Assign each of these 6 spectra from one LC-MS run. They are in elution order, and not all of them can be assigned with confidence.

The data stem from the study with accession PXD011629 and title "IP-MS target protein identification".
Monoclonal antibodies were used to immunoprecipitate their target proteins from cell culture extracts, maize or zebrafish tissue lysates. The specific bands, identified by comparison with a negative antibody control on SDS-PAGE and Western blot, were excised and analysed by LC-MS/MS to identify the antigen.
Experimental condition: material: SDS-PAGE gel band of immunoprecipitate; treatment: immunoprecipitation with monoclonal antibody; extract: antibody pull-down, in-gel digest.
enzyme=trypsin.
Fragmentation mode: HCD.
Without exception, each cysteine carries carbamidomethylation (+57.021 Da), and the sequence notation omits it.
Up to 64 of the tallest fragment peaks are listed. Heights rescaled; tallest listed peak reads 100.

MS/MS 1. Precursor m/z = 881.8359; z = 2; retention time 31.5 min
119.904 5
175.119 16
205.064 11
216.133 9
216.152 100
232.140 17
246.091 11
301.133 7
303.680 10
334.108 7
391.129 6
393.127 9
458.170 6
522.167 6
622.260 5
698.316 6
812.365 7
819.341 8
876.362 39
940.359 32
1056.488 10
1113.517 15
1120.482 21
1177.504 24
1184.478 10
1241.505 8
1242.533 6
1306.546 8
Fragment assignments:
mz,ion
175.119,y1
205.064,b2
232.140,y2
246.091,int(GGM)
393.127,b4
458.170,b5-64
522.167,b5
940.359,y9
1184.478,y11
1241.505,y12
Potential peptides:
- M[Oxidation]GGMEGPFGGGM[Dioxidation]ENMGR (confidence 20%)
- MGGM[Oxidation]EGPFGGGM[Dioxidation]ENMGR (confidence 15%)
- anything else (confidence 65%)

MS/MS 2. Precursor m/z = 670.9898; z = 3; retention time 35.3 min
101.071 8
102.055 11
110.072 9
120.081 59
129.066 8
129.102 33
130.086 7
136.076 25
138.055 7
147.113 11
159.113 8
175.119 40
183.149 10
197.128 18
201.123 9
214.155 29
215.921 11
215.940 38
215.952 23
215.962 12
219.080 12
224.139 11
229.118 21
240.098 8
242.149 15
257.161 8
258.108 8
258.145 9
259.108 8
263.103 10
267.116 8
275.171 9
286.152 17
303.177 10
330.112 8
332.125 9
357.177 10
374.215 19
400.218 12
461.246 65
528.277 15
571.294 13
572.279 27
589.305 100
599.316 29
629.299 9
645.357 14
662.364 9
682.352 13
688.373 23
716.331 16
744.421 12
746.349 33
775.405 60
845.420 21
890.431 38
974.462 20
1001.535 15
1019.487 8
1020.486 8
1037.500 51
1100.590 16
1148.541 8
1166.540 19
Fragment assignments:
mz,ion
101.071,imm. Q
102.055,imm. E
120.081,imm. F
175.119,y1
201.123,int(VE-28)
219.080,int(AM[Oxidation])
229.118,int(VE)
263.103,int(FD)
286.152,y2-17
303.177,y2
374.215,y3
400.218,b4
461.246,y4
528.277,b5
571.294,y5-18
572.279,y5-17
589.305,y5
599.316,b6
682.352,b7-64
688.373,y6
746.349,b7
775.405,y7
845.420,b8
890.431,y8
974.462,b9
1019.487,y9-18
1020.486,y9-18 M+1
1037.500,y9
1148.541,y10-18
1166.540,y10
Potential peptides:
- KN[Deamidated]GVQAM[Oxidation]VEFDSVQSAQR (confidence 95%)

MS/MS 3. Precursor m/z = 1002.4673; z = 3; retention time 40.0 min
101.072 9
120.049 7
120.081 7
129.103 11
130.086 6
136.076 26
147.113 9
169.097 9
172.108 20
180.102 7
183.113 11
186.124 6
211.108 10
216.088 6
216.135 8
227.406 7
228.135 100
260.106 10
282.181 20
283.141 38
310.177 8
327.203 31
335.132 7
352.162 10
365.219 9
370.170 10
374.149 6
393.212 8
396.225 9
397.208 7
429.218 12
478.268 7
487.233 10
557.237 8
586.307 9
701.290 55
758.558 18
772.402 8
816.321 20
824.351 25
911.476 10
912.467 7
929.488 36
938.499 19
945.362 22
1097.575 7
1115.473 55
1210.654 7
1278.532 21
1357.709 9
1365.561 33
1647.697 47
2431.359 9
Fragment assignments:
mz,ion
101.072,imm. Q
129.103,y1-18
130.086,y1-17
136.076,imm. Y
147.113,y1
169.097,int(PA)
211.108,b2-17
216.135,int(SK)
228.135,b2
260.106,int(VC)
282.181,int(PAI)
283.141,int(PGQ)
310.177,y2
327.203,b3
370.170,int(PGQS)
374.149,int(NVC)
397.208,y3
429.218,int(PAIM[Oxidation])
487.233,b4
557.237,y4
586.307,b5
701.290,y6
816.321,y7
824.351,y15^2
911.476,b8-18
912.467,b8-17
929.488,b8
945.362,y8
1097.575,b10
1115.473,y10
1210.654,b11
1278.532,y11
1357.709,b12
1365.561,y12
1647.697,y15
Potential peptides:
- LNVCVSKQPAIM[Oxidation]PGQSYGLEDGSCSYK at M+1 (confidence 99%)

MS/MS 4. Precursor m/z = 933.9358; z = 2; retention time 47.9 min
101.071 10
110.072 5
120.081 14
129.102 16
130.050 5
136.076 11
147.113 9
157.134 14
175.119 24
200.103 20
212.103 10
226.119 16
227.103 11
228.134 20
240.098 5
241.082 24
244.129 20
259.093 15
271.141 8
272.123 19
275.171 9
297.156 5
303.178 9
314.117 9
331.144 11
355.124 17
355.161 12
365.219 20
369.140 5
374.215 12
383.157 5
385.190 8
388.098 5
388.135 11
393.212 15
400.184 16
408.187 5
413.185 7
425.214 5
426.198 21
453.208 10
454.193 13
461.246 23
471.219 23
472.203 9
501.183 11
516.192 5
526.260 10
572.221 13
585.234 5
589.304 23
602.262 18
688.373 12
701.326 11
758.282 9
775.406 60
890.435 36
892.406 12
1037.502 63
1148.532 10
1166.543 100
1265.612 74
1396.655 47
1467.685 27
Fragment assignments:
mz,ion
101.071,imm. Q
120.081,imm. F
175.119,y1
200.103,int(QA)
228.134,int(VQ)
244.129,a3
272.123,b3
303.178,y2
331.144,int(QAM)
374.215,y3
383.157,b4-17
400.184,b4
453.208,b5-18
454.193,b5-17
461.246,y4
471.219,b5
585.234,b6-17
589.304,y5
602.262,b6
688.373,y6
701.326,b7
775.406,y7
890.435,y8
1037.502,y9
1148.532,y10-18
1166.543,y10
1265.612,y11
1396.655,y12
1467.685,y13
Potential peptides:
- N[Deamidated]GVQAMVEFDSVQSAQR (confidence 98%)

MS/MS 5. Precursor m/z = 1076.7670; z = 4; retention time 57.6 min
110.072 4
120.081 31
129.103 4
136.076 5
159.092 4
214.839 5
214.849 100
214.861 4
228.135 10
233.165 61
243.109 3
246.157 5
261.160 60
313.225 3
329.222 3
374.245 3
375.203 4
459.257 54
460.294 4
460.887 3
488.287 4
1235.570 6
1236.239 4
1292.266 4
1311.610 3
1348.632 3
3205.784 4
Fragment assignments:
mz,ion
110.072,imm. H
120.081,imm. F
129.103,y1-18
159.092,imm. W
228.135,int(IGG)
233.165,a2
261.160,b2
374.245,b3
375.203,int(FIGG)
459.257,y4
460.294,a5
488.287,b5
Potential peptides:
- LFIGGLSFETTDESLRSHFEQWGTLTDCVVM[Oxidation]RDPNTK at M+1 (confidence 55%)
- anything else (confidence 45%)

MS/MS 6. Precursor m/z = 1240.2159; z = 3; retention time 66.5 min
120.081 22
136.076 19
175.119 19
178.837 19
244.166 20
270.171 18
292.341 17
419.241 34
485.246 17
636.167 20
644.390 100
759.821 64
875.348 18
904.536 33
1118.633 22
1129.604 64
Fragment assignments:
mz,ion
120.081,imm. F
136.076,imm. Y
175.119,y1
419.241,y3
644.390,y5
904.536,y7
1118.633,y9
Potential peptides:
- CTEDM[Oxidation]TEDELREFFSQ[Deamidated]YGDVMDVFIPKPFR (confidence 45%)
- CTEDM[Oxidation]TEDELREFFSQYGDVMDVFIPKPFR at M+1 (confidence 10%)
- anything else (confidence 45%)